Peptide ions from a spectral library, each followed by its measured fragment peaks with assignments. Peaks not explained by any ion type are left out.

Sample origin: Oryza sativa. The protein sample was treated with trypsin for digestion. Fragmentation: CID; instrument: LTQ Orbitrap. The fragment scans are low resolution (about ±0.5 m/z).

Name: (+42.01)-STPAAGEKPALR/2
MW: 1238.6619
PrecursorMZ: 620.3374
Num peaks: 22
359.2 3 y3
398.9 9 b4
421.5 9 y8 2+
452.2 2 b5-H2O
456.3 28 y4
457.2 4 y4 13C
505.3 100 y10 2+
509.3 2 b6-H2O
527.1 6 b6
555.9 15 y11 2+
584.4 30 y5
585.5 5 y5 13C
611.4 13 prec-H2O 2+
713.5 6 y6
770.4 32 y7
771.5 9 y7 13C
841.4 14 y8
842.5 4 y8 13C
912.4 8 y9
913.4 2 y9 13C
1009.5 14 y10
1010.5 4 y10 13C
Confidence: very high, 99%